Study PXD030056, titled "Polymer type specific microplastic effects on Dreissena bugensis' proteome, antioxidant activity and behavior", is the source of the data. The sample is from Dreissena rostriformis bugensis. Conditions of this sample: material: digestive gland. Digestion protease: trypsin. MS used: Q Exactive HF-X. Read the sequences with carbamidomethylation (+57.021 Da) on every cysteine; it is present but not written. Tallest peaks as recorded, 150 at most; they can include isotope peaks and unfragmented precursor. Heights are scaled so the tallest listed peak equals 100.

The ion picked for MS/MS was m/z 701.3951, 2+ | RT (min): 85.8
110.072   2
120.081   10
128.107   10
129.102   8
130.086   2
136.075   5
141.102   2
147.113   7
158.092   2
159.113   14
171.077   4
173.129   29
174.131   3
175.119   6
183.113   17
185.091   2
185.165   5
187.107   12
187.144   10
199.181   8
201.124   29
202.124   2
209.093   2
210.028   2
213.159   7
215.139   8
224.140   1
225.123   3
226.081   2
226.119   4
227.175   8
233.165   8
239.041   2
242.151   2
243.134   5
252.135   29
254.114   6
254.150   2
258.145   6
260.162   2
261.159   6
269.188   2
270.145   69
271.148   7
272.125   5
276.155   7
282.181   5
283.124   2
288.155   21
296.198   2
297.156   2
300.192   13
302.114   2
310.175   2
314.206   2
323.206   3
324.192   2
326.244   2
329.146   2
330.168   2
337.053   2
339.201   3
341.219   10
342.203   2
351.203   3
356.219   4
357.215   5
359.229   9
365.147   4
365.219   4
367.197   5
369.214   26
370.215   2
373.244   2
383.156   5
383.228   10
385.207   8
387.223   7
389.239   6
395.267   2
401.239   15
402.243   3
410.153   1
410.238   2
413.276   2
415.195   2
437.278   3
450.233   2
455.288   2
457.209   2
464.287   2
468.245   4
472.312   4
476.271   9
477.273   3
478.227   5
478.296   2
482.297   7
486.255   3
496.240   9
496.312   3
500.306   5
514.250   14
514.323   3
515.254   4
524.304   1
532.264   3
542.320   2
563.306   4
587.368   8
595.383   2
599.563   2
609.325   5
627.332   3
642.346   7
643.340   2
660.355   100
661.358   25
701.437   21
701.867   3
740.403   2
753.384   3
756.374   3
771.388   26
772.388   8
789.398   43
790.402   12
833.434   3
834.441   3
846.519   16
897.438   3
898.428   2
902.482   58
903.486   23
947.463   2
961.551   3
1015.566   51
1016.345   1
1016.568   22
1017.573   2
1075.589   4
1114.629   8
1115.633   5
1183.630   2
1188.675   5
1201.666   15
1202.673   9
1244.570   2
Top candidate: VTSVLIEPSSIEK [0.99]
Chemical formula: C62H108N14O22 | Error: -0.4 ppm | Intensity explained: 72% | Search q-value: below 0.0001 | From protein: Proteasome subunit alpha type (DPMN_004024, A0A9D4RSL6) | Location: 54-66 | Precursor neutral mass: 1400.776 Da | Residues whose order the peaks leave open: V1-T2
Peak annotations: 129.102 y1-H2O, 130.086 y1-NH3, 147.113 y1, 159.113 internal-SV-CO, 173.129 a2, 174.131 a2 isotope, 183.113 b2-H2O, 185.091 internal-PS, 185.165 internal-VL-CO, 187.107 internal-SV, 199.181 internal-LI-CO, 201.124 b2, 213.159 internal-VL, 215.139 internal-IE-CO, 225.123 internal-IE-H2O, 227.175 internal-LI, 243.134 internal-IE, 254.114 internal-PSS-H2O, 258.145 y2-H2O, 260.162 a3, 270.145 b3-H2O, 271.148 b3-H2O isotope, 272.125 internal-PSS, 276.155 y2, 282.181 internal-SVL-H2O, 288.155 b3, 300.192 internal-SVL, 326.244 internal-VLI, 330.168 internal-SIE, 356.219 internal-LIE, 359.229 a4, 369.214 b4-H2O, 370.215 b4-H2O isotope, 385.207 internal-PSSI, 387.223 b4, 389.239 y3, 401.239 internal-TSVL, 402.243 internal-TSVL isotope, 413.276 internal-SVLI, 455.288 internal-VLIE, 472.312 a5, 476.271 y4, 477.273 y4 isotope, 482.297 b5-H2O, 500.306 b5, 514.250 internal-PSSIE, 515.254 internal-PSSIE isotope, 563.306 y5, 595.383 b6-H2O, 642.346 y6-H2O, 660.355 y6, 661.358 y6 isotope, 771.388 y7-H2O, 772.388 y7-H2O isotope, 789.398 y7, 790.402 y7 isotope, 902.482 y8, 903.486 y8 isotope, 1015.566 y9, 1016.568 y9 isotope, 1017.573 y9 2nd isotope, 1114.629 y10, 1115.633 y10 isotope, 1201.666 y11, 1202.673 y11 isotope